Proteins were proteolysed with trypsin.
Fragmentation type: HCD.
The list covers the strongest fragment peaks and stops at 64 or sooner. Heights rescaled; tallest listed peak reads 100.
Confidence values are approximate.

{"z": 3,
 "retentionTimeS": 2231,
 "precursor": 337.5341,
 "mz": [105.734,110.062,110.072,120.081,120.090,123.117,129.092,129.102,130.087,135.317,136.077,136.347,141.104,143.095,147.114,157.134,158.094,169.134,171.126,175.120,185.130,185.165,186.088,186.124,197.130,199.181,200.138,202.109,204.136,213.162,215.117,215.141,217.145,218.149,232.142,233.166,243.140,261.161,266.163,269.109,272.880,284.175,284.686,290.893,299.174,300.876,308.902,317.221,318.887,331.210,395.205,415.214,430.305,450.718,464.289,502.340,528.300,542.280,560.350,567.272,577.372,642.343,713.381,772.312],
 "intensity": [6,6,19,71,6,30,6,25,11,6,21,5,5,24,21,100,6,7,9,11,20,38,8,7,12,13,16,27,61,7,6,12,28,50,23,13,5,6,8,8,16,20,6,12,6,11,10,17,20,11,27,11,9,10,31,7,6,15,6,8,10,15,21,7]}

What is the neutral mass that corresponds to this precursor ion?
1009.580 Da = 3 × (m/z − 1.00728).

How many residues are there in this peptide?
A total of 9 residues.

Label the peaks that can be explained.
imm H 110.072, y1-H2O 129.102, y1-NH3 130.087, y1 147.114, a2 157.134, b2 185.130, y2-H2O 266.163, y2 284.175, internal LAN 299.174, y3 415.214, y4 528.300, y5 642.343, y6 713.381

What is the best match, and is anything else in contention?
AILANLMHK (high, 99%)

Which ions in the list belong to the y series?
y1, y2, y3, y4, y5 and y6.

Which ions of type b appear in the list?
b2.

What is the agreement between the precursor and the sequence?
Theoretical m/z = 337.5320, thus error = +6.1 ppm.